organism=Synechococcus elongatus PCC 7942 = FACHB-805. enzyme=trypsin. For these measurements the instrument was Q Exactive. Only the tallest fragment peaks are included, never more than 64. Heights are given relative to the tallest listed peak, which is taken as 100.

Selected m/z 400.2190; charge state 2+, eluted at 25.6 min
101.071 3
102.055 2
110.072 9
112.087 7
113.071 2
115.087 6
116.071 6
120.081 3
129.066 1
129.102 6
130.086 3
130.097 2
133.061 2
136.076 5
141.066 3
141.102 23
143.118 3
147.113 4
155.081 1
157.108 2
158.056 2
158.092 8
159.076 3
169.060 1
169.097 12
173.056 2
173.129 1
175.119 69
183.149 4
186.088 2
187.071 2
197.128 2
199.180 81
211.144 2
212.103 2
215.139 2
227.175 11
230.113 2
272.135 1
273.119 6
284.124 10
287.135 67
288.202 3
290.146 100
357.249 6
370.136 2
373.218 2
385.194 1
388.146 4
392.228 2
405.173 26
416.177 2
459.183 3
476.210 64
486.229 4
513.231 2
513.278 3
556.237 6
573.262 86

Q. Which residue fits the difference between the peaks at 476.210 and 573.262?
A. The separation is 97.052, consistent with proline (P) at residue mass 97.053.

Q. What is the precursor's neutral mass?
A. Multiplying (m/z − 1.00728) by 2 gives a neutral mass of 798.423 Da.

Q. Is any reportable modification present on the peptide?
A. No modifications to list.

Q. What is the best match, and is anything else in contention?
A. LLPADDR
Confidence in the match: 0.99

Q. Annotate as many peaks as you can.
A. imm R-NH3 = 112.087; int(PA-CO) = 141.102; y1-H2O = 157.108; y1-NH3 = 158.092; int(AD-CO) = 159.076; int(PA) = 169.097; y1 = 175.119; int(LP-CO) = 183.149; int(AD) = 187.071; a2 = 199.180; int(LP) = 211.144; b2 = 227.175; y2-H2O = 272.135; y2-NH3 = 273.119; int(PAD) = 284.124; y5++ = 287.135; y2 = 290.146; y3-NH3 = 388.146; y3 = 405.173; y4-NH3 = 459.183; y4 = 476.210; y5-NH3 = 556.237; y5 = 573.262

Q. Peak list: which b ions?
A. b2.

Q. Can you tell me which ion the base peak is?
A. The annotation at m/z 290.146 is y2, which stands for the last 2 residues (DR), charge 1+.

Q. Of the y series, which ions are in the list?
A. y1, y2, y3, y4 and y5.

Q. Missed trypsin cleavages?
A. No, none.